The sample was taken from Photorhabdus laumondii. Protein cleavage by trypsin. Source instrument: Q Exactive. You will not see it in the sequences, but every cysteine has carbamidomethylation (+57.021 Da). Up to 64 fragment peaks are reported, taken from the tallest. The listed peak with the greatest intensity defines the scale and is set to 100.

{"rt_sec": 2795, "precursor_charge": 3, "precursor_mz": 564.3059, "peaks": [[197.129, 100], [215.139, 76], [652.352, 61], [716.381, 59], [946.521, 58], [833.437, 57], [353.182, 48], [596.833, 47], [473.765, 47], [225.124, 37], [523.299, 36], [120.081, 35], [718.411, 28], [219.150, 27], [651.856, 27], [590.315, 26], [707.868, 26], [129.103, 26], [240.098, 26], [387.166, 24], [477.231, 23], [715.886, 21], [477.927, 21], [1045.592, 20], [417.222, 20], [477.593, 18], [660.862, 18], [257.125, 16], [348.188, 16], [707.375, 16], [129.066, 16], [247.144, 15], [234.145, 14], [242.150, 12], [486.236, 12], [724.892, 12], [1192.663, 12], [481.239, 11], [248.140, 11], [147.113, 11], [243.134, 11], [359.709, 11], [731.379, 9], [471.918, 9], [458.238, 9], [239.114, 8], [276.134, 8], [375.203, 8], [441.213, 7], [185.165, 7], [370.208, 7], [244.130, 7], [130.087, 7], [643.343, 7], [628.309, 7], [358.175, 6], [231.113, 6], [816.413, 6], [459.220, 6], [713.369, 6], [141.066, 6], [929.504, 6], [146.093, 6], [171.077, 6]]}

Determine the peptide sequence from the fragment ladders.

For precursor m/z 564.3059 and charge 3+: neutral mass 1689.896 Da.

y ions: C-terminus first, starting mass water plus a proton (19.018):
y1 147.113: +128.095 = K
y2 234.145: +87.032 = S
y3 348.188: +114.043 = N
y4 477.231: +129.043 = E
y5 590.315: +113.084 = L/I
y6 718.411: +128.096 = K
y7 833.437: +115.026 = D
y8 946.521: +113.084 = L/I
y9 1045.592: +99.071 = V
y10 1192.663: +147.071 = F
How far from the last y ion to MH+? 498.24 = residues left unassigned

What the steps support is [gap 498.24]FVLDKLENSK; they leave the rest open. Mass does not tell L from I, so L stands for either.

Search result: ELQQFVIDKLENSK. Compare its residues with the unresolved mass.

Gap 498.24 -> ELQQ (498.244)
Whole peptide: calculated 1689.894 Da, measured 1689.896.

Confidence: high, 99%
Assignments: {"147.113": "y1", "234.145": "y2", "348.188": "y3", "477.231": "y4", "590.315": "y5", "718.411": "y6", "359.709": "y6^2", "833.437": "y7", "417.222": "y7^2", "946.521": "y8", "473.765": "y8^2", "1045.592": "y9", "523.299": "y9^2", "1192.663": "y10", "596.833": "y10^2", "660.862": "y11^2", "724.892": "y12^2", "243.134": "b2", "129.103": "y1-H2O", "130.087": "y1-NH3", "459.220": "y4-H2O", "816.413": "y7-NH3", "651.856": "y11-H2O^2", "652.352": "y11-NH3^2", "715.886": "y12-H2O^2", "716.381": "y12-NH3^2", "225.124": "b2-H2O", "353.182": "b3-H2O", "481.239": "b4-H2O", "628.309": "b5-H2O", "215.139": "a2", "219.150": "internal-FV-CO", "242.150": "internal-LQ", "244.130": "internal-DK", "247.144": "internal-FV", "248.140": "internal-QF-CO", "257.125": "internal-QQ", "276.134": "internal-QF", "370.208": "internal-LQQ", "375.203": "internal-QFV", "120.081": "imm. F"}